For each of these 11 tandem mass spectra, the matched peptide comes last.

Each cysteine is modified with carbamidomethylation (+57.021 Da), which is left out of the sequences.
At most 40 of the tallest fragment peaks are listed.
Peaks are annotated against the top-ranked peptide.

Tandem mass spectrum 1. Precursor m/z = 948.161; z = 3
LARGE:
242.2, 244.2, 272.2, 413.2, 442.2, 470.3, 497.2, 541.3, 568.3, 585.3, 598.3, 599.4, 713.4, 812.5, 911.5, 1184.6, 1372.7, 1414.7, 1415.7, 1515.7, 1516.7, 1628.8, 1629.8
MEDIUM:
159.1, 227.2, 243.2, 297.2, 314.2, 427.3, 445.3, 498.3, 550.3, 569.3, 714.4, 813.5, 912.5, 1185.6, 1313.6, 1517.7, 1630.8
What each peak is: 244.2: y2, 470.3: y4, 598.3: y5, 713.4: y6, 812.5: y7, 911.5: y8, 1184.6: y10, 1313.6: y11, 1414.7: y12, 1515.7: y13, 1628.8: y14, 159.1: b2, 272.2: b3, 585.3: b6, 227.2: y2-NH3, 497.2: b5-NH3, 568.3: b6-NH3, 599.4: y5 iso1, 714.4: y6 iso1, 813.5: y7 iso1, 912.5: y8 iso1, 1185.6: y10 iso1, 1415.7: y12 iso1, 1516.7: y13 iso1
Call: SALQNAASIAGMVLTTECIVVDKPEPK
Confidence: 0.99

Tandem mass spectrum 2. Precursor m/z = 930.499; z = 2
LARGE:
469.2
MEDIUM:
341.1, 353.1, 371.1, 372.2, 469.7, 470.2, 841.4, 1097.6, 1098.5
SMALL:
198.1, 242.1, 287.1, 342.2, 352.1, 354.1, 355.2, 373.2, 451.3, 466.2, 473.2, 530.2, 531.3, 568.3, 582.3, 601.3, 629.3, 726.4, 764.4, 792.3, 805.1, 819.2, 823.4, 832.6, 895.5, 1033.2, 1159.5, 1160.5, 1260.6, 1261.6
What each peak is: 372.2: y3, 469.2: y4, 568.3: y5, 1097.6: y10, 1260.6: y11, 823.4: y15^2+, 287.1: b3, 355.2: y3-NH3, 451.3: y4-H2O, 198.1: b2-H2O, 371.1: b4-NH3, 582.3: b6-H2O, 473.2: a5, 1261.6: y11 iso1
Call: QSATLVYPEGVFVPPQK
Confidence: 0.90

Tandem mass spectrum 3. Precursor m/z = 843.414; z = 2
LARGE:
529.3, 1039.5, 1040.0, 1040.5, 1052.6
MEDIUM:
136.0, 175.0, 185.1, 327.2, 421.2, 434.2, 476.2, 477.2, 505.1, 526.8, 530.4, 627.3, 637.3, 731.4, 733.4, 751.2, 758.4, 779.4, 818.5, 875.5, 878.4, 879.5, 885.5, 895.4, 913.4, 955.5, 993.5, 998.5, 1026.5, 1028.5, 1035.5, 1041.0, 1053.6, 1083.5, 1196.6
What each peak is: 175.0: y1, 476.2: y4, 1083.5: y9, 1196.6: y10, 185.1: b2, 327.2: b4, 136.0: Y immonium
Call: ALAAYLFDTEDAMVR
Confidence: 0.90

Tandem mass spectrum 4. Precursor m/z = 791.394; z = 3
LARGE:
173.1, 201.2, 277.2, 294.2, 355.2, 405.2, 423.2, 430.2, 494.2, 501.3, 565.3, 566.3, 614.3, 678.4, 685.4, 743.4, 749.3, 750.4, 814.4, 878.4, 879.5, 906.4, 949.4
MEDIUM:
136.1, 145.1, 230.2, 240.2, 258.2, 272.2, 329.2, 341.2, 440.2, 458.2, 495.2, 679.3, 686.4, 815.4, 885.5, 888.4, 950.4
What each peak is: 294.2: y2, 423.2: y3, 494.2: y4, 565.3: y5, 678.4: y6, 749.3: y7, 878.4: y8, 949.4: y9, 173.1: b2, 614.3: b6, 743.4: b7, 906.4: b8, 355.2: b4-H2O, 888.4: b8-H2O, 145.1: a2, 258.2: a3, 458.2: a5, 136.1: Y immonium, 495.2: y4 iso1, 566.3: y5 iso1, 679.3: y6 iso1, 750.4: y7 iso1, 879.5: y8 iso1, 950.4: y9 iso1
Call: TAISLQEYLFEQAEAIAAEM[Oxidation]K
Confidence: 0.99

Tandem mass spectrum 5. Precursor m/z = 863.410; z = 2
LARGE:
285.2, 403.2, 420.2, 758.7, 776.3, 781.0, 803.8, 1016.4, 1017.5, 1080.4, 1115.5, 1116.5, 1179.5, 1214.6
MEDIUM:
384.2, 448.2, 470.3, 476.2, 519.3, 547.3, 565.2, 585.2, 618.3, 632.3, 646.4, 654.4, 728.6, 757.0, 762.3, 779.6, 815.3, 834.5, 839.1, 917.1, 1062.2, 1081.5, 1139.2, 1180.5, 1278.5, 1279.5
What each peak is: 565.2: y5, 1080.4: y10, 1179.5: y11, 1278.5: y12, 448.2: b5, 547.3: b6, 646.4: b7, 420.2: a5, 519.3: a6, 618.3: a7, 1081.5: y10 iso1, 1180.5: y11 iso1
Call: YGAGVVVGTIDEDGM[Oxidation]AR
Confidence: 0.90

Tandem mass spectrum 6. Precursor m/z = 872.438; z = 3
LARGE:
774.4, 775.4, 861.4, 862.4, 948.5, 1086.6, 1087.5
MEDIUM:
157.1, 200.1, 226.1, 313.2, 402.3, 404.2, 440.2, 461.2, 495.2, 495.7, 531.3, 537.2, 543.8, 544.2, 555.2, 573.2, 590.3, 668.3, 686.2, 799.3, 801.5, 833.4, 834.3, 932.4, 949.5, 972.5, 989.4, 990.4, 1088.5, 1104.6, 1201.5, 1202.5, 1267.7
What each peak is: 404.2: y4, 590.3: y5, 774.4: y7, 861.4: y8, 989.4: y9, 495.2: y9^2+, 1086.6: y10, 544.2: y10^2+, 1201.5: y11, 686.2: y13^2+, 573.2: y5-NH3, 972.5: y9-NH3, 157.1: a2, 775.4: y7 iso1, 862.4: y8 iso1, 1087.5: y10 iso1, 1202.5: y11 iso1
Call: ALPDGSTDLFVGAAVDPQSPSWSGLK
Confidence: 0.90

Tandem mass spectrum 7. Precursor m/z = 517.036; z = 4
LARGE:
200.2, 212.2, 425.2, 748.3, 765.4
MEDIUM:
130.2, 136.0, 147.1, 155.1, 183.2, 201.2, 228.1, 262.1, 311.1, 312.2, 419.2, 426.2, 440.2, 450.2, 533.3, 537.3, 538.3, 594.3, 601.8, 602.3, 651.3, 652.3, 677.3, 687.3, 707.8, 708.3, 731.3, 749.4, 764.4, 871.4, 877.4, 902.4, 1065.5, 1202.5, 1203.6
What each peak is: 147.1: y1, 262.1: y2, 425.2: y3, 765.4: y6, 902.4: y7, 1065.5: y8, 533.3: y8^2+, 1202.5: y9, 601.8: y9^2+, 871.4: y14^2+, 228.1: b2, 748.3: y6-NH3, 200.2: a2, 538.3: y4 or b5, 707.8: y11^2+ or b12^2+, 136.0: Y immonium, 426.2: y3 iso1, 749.4: y6-NH3 iso1
Call: NLPNVLLVHYHNLIYDK
Confidence: 0.99

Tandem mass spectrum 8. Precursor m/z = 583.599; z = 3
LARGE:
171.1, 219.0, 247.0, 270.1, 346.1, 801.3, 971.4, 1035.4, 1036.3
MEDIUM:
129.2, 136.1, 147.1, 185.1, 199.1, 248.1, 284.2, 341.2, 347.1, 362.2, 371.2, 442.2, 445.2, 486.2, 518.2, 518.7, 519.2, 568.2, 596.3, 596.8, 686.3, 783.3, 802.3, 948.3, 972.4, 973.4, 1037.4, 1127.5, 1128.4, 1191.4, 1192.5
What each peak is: 147.1: y1, 284.2: y2, 371.2: y3, 442.2: y4, 686.3: y6, 801.3: y7, 1035.4: y9, 518.2: y9^2+, 568.2: y10^2+, 1191.4: y11, 596.3: y11^2+, 247.0: b2, 346.1: b3, 445.2: b4, 783.3: y7-H2O, 219.0: a2, 948.3: y8 or b9, 802.3: y7 iso1
Call: DMVVLGVSM[Oxidation]DDEASHK
Confidence: 0.99

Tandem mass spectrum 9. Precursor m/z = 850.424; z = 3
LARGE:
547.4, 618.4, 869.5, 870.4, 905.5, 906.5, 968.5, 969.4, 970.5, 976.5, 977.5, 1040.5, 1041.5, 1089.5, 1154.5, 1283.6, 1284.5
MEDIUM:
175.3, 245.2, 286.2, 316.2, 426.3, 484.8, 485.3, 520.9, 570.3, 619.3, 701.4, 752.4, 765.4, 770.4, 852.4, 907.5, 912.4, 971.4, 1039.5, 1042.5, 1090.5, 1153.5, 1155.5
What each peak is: 175.3: y1, 547.4: y5, 618.4: y6, 765.4: y7, 912.4: y8, 969.4: y9, 1040.5: y10, 520.9: y10^2+, 1153.5: y11, 770.4: b8, 869.5: b9, 968.5: b10, 484.8: b10^2+, 1039.5: b11, 1154.5: b12, 1283.6: b13, 752.4: b8-H2O, 852.4: b9-NH3, 619.3: y6 iso1, 870.4: b9 iso1, 970.5: y9 iso1, 1041.5: y10 iso1, 1155.5: b12 iso1, 1284.5: b13 iso1
Call: IPTADNASVVADEILAGFM[Oxidation]AGSIDR
Confidence: 0.99

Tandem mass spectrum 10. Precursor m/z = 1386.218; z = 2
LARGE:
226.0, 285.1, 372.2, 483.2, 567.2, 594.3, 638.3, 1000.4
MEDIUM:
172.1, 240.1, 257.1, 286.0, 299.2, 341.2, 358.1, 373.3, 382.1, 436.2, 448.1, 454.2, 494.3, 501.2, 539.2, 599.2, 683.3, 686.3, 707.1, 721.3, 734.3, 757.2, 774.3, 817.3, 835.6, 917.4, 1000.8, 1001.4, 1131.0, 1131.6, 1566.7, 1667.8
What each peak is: 372.2: y3, 501.2: y4, 1000.4: y9, 1566.7: y14, 1667.8: y15, 172.1: b2, 285.1: b3, 774.3: b7, 483.2: y4-H2O, 594.3: b6-NH3, 757.2: b7-NH3, 917.4: b8-NH3, 257.1: a3 or y2-H2O, 373.3: y3 iso1
Call: GNIVLNYCGITPQDLIAISDLEPQK
Confidence: 0.90

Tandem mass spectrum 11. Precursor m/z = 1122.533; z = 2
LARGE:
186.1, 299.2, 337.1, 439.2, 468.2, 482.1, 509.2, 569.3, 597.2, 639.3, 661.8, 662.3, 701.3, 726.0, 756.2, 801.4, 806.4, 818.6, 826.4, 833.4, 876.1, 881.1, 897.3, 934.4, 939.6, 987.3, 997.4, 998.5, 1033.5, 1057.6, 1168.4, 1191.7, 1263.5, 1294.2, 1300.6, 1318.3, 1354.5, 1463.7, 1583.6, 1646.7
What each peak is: 482.1: y3, 897.3: y7, 998.5: y8, 1168.4: y10, 1646.7: y14, 186.1: b2, 299.2: b3, 826.4: b8 or y6
Call: GQIISVNNYSAVTAACLM[Oxidation]CR
Confidence: 0.90

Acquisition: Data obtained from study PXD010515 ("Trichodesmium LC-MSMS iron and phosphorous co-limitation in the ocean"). The sample derives from Trichodesmium erythraeum IMS101. Conditions of this sample: strain: IMS101. Digested with trypsin. Source instrument: Orbitrap Fusion. Fragment tolerance: 0.5 m/z.